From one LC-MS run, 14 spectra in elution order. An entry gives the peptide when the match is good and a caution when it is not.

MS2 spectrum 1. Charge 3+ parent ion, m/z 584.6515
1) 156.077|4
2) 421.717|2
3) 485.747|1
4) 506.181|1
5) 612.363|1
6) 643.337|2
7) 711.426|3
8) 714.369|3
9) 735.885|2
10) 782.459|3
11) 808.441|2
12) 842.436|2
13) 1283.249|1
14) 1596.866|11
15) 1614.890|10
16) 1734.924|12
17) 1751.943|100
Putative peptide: AGNRMLAQQAVKRTAH
Posterior probability: 0.90
Fragment ions: 156.077 y1; 612.363 y5; 711.426 y6; 782.459 y7; 643.337 b6; 714.369 b7; 842.436 b8; 421.717 b8++; 485.747 b9++; 1596.866 b15; 1751.943 precursor

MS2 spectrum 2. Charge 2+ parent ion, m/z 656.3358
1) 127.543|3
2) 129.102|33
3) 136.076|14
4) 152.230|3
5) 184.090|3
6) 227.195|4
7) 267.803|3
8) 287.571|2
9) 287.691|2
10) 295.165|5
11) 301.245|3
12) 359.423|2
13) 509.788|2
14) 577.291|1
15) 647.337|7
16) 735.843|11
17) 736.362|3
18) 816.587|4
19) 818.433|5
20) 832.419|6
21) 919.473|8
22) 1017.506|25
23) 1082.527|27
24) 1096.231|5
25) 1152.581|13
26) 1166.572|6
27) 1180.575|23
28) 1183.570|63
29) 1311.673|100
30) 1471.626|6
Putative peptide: KTYGRPEGQYL
Posterior probability: 0.99
Fragment ions: 295.165 y2; 919.473 y8; 1082.527 y9; 1183.570 y10; 832.419 b7; 1017.506 b9; 1180.575 b10; 1152.581 a10; 647.337 precursor-H2O++; 1311.673 precursor; 136.076 imm(Y)

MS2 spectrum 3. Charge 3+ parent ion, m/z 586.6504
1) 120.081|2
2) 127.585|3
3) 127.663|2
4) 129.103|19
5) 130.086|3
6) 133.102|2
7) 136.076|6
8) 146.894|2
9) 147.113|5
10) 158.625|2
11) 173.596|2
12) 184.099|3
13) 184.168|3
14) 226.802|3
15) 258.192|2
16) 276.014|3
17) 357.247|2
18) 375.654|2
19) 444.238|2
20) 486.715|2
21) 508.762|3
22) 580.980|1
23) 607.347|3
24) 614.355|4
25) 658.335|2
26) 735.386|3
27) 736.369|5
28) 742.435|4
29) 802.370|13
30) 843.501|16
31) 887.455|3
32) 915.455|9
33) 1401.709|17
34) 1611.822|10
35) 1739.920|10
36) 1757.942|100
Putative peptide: SDRADLSGITKEQPLK
Posterior probability: 0.90
Fragment ions: 147.113 y1; 357.247 y3; 614.355 y5; 742.435 y6; 843.501 y7; 802.370 b8; 915.455 b9; 508.762 b10++; 1401.709 b13; 1611.822 b15; 129.103 y1-H2O; 130.086 y1-NH3; 887.455 a9; 580.980 precursor-NH3+++; 1757.942 precursor

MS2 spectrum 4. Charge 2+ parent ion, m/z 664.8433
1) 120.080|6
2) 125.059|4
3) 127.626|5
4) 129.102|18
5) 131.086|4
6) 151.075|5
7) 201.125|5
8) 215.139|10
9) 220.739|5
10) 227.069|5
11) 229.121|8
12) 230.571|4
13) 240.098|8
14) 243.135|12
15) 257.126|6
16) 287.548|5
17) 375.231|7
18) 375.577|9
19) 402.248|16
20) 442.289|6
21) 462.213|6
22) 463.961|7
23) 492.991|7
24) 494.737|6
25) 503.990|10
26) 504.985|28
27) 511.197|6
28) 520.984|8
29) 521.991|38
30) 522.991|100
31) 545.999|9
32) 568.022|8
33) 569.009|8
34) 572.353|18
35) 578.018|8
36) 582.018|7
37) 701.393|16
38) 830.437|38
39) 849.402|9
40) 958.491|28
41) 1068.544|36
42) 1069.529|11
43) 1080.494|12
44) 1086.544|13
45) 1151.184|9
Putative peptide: LEQQEEGINRL
Posterior probability: 0.99
Fragment ions: 402.248 y3; 572.353 y5; 701.393 y6; 830.437 y7; 958.491 y8; 1086.544 y9; 243.135 b2; 1068.544 y9-H2O; 1069.529 y9-NH3; 215.139 a2

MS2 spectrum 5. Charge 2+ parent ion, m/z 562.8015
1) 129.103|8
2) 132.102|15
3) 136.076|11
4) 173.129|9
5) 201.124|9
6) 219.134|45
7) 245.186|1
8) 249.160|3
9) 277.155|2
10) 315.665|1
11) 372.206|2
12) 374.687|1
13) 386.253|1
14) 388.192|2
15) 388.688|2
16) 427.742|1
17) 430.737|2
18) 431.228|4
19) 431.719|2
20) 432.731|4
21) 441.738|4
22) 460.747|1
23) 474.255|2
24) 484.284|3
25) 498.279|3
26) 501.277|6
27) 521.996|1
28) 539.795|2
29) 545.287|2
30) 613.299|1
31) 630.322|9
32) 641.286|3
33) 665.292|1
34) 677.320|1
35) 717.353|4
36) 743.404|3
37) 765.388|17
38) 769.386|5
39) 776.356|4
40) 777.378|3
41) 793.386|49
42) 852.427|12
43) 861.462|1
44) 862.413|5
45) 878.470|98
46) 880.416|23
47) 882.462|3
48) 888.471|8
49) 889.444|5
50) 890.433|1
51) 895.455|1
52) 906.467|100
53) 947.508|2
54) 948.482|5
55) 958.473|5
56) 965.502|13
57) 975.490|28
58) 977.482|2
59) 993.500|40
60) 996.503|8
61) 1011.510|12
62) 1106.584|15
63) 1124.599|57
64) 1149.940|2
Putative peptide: KTRDEYLSL
Posterior probability: 0.99
Fragment ions: 132.102 y1; 219.134 y2; 895.455 y7; 996.503 y8; 386.253 b3; 501.277 b4; 630.322 b5; 315.665 b5++; 793.386 b6; 906.467 b7; 993.500 b8; 201.124 y2-H2O; 613.299 b5-NH3; 776.356 b6-NH3; 388.192 b6-H2O++; 889.444 b7-NH3; 975.490 b8-H2O; 765.388 a6; 878.470 a7; 965.502 a8; 1124.599 precursor; 249.160 internal YL-CO; 277.155 internal YL; 136.076 imm(Y)

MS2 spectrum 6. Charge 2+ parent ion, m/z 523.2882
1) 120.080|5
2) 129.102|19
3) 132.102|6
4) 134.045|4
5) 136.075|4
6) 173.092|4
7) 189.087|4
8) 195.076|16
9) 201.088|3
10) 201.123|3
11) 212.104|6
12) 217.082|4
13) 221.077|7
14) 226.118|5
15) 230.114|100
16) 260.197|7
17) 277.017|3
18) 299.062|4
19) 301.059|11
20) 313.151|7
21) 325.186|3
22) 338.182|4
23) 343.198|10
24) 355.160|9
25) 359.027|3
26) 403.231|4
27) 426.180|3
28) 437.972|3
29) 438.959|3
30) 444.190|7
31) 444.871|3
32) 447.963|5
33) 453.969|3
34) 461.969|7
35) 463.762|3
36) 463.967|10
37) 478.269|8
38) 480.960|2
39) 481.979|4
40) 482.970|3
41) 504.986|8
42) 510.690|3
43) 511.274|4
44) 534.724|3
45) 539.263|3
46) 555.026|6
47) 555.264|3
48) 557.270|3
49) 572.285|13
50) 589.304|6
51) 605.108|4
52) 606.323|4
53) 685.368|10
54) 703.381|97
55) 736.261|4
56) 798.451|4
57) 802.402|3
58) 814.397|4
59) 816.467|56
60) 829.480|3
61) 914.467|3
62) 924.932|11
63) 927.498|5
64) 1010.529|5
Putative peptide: TQLPQSMKI
Posterior probability: 0.99
Fragment ions: 132.102 y1; 260.197 y2; 478.269 y4; 606.323 y5; 703.381 y6; 816.467 y7; 230.114 b2; 343.198 b3; 914.467 b8; 589.304 y5-NH3; 685.368 y6-H2O; 798.451 y7-H2O; 927.498 y8-NH3; 463.762 y8-H2O++; 212.104 b2-H2O; 325.186 b3-H2O; 226.118 internal PQ; 313.151 internal PQS; 444.190 internal PQSM; 572.285 internal PQSMK

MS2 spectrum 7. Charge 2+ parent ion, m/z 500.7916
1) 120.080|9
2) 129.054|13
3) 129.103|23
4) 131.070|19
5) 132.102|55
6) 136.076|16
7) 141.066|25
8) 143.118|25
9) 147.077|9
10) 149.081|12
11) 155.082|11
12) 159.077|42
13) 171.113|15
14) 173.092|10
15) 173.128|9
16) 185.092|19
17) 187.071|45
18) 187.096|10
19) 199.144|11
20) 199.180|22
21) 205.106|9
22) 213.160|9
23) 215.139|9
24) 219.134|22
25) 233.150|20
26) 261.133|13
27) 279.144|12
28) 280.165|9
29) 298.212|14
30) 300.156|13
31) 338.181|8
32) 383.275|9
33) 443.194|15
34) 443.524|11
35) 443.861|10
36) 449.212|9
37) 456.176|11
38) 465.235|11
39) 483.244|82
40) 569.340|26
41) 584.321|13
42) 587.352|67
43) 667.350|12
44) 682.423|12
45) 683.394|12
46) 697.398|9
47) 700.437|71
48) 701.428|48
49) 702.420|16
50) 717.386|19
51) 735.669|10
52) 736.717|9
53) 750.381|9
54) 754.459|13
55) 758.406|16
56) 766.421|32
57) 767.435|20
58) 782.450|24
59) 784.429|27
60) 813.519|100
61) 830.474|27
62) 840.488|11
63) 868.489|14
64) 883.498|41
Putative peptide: GLIDRQVTV
Posterior probability: 0.75
Fragment ions: 219.134 y2; 717.386 y6; 830.474 y7; 171.113 b2; 683.394 b6; 782.450 b7; 883.498 b8; 143.118 a2; 754.459 a7

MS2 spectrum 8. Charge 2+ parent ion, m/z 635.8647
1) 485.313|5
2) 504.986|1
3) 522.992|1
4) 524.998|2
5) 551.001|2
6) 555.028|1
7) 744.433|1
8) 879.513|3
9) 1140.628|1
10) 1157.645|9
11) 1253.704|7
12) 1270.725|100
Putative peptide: RQLEVPRPYI
Posterior probability: 0.60
Fragment ions: 744.433 y6; 879.513 b7; 1270.725 precursor

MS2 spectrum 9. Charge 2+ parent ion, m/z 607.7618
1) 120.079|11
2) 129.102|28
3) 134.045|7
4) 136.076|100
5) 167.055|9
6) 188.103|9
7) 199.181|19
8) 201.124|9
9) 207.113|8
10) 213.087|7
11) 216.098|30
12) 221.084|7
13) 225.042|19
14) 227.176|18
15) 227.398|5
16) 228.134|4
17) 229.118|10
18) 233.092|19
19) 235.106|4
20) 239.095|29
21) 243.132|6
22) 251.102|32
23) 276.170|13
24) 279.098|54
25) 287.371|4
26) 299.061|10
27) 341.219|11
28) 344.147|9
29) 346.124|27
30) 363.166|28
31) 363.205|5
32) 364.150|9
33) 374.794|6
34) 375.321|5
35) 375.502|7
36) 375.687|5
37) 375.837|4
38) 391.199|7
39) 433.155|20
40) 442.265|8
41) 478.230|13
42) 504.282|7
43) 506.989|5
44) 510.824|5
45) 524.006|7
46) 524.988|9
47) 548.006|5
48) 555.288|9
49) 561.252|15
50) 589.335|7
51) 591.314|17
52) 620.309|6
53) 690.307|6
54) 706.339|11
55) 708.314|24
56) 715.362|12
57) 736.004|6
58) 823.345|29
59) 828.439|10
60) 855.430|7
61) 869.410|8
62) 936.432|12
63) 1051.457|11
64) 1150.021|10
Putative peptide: YDLDFKSPDD
Posterior probability: 0.99
Fragment ions: 134.045 y1; 346.124 y3; 433.155 y4; 561.252 y5; 708.314 y6; 823.345 y7; 936.432 y8; 1051.457 y9; 279.098 b2; 869.410 b7; 690.307 y6-H2O; 251.102 a2; 201.124 internal DL-CO; 213.087 internal PD; 229.118 internal DL; 276.170 internal FK; 344.147 internal DLD; 363.205 internal FKS; 391.199 internal DFK; 478.230 internal DFKS; 504.282 internal LDFK; 120.079 imm(F); 136.076 imm(Y)

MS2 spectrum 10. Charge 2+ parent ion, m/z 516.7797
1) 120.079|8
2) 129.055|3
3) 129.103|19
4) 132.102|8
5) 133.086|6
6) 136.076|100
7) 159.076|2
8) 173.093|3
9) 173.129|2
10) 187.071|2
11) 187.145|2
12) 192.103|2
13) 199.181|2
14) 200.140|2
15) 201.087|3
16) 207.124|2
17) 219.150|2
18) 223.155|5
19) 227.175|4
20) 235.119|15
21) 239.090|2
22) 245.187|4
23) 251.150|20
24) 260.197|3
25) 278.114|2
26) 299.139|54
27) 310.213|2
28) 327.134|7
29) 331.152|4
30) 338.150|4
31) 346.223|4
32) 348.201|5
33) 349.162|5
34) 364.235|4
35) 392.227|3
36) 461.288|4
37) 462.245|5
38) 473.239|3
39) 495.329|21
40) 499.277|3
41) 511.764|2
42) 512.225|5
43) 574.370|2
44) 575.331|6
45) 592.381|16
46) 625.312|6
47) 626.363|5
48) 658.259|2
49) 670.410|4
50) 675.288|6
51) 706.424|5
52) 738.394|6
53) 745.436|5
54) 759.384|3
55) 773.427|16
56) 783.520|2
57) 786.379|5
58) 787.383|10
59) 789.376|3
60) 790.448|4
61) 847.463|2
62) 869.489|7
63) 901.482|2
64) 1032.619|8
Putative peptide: YYNPHLLL
Posterior probability: 0.99
Fragment ions: 132.102 y1; 245.187 y2; 495.329 y4; 592.381 y5; 706.424 y6; 869.489 y7; 327.134 b2; 675.288 b5; 338.150 b5++; 227.175 y2-H2O; 658.259 b5-NH3; 299.139 a2; 207.124 internal PH-CO; 223.155 internal HL-CO; 235.119 internal PH; 251.150 internal HL; 278.114 internal YN; 348.201 internal PHL; 349.162 internal NPH; 364.235 internal HLL; 461.288 internal PHLL; 462.245 internal NPHL; 512.225 internal YNPH; 136.076 imm(Y)

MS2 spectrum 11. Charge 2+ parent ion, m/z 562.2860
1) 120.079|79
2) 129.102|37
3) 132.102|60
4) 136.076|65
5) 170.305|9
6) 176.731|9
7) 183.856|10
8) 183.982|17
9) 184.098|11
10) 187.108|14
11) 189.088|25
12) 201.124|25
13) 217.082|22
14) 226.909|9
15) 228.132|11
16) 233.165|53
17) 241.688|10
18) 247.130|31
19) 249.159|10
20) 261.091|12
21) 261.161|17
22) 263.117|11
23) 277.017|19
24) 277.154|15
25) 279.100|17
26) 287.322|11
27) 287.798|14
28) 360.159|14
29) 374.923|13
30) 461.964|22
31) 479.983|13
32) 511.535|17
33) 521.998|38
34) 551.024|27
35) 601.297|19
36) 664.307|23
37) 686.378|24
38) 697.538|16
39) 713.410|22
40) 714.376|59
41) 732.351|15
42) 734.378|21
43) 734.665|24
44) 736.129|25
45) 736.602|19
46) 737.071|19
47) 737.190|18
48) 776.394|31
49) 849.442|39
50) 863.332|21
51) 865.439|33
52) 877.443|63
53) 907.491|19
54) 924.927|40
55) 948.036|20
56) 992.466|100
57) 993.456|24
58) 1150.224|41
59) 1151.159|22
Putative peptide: SELRDIYDL
Posterior probability: 0.98
Fragment ions: 132.102 y1; 247.130 y2; 907.491 y7; 217.082 b2; 601.297 b5; 714.376 b6; 877.443 b7; 992.466 b8; 776.394 y6-H2O; 189.088 a2; 136.076 imm(Y)

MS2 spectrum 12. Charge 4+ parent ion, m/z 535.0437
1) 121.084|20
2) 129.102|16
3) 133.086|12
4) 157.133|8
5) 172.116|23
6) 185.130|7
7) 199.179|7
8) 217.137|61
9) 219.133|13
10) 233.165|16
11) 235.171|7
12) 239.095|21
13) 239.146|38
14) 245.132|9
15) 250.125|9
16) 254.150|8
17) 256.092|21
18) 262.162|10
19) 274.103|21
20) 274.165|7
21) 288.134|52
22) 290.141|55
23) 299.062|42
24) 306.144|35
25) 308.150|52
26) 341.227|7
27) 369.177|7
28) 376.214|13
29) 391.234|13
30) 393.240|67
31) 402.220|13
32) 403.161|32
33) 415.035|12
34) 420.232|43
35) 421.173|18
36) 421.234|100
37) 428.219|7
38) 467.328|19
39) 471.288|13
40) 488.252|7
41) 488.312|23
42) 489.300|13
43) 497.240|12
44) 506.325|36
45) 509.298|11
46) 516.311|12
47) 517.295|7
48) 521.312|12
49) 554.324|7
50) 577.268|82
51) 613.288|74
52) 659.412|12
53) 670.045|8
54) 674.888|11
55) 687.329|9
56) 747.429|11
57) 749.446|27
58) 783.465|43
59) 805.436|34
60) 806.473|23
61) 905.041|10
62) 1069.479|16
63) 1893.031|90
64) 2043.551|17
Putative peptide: MLSAEEKAAVTSLFAKVKVD
Posterior probability: 0.90
Fragment ions: 659.412 y6; 806.473 y7; 554.324 y10++; 674.888 y13++; 1893.031 y18; 245.132 b2; 217.137 a2

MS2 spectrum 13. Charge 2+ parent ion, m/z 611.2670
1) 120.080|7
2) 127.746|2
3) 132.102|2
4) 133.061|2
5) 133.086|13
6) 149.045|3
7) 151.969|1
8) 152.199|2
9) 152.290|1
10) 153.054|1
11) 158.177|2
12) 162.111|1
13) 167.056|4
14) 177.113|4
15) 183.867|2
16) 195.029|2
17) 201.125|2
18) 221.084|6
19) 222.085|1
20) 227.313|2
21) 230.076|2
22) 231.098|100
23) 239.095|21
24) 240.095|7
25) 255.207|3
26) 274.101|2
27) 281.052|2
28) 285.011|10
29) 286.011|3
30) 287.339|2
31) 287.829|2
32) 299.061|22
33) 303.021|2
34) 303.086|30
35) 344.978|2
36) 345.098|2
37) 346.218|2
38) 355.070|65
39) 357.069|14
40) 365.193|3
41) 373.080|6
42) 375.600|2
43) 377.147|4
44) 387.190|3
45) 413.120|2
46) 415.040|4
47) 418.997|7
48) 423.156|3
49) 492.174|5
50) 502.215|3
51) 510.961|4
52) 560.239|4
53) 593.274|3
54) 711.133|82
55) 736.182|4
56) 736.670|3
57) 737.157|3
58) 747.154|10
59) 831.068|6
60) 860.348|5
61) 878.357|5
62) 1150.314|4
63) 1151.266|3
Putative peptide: DGGFDLSDALPD
Posterior probability: 0.80
Fragment ions: 231.098 y2; 230.076 b3; 377.147 b4; 492.174 b5; 878.357 b9; 860.348 b9-H2O; 387.190 internal LSDA; 120.080 imm(F)

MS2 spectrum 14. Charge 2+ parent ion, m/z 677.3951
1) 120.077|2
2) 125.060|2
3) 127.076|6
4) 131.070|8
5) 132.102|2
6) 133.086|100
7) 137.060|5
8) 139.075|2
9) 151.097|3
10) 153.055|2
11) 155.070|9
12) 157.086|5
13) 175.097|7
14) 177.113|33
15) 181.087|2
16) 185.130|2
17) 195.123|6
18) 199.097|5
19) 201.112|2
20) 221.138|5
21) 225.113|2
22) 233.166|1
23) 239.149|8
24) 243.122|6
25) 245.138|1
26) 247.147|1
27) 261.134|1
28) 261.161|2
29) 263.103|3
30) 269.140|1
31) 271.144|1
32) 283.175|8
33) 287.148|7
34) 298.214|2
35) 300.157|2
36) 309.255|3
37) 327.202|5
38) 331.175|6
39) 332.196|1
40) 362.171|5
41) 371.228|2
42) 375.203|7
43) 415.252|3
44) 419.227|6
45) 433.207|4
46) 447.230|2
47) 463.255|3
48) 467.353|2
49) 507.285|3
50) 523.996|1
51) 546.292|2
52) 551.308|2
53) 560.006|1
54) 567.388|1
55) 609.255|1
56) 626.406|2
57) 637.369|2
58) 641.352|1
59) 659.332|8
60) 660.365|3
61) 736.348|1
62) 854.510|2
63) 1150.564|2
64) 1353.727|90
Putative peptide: unassigned

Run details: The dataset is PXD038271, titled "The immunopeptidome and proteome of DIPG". Source organism: Homo sapiens. Protease digestion: not performed.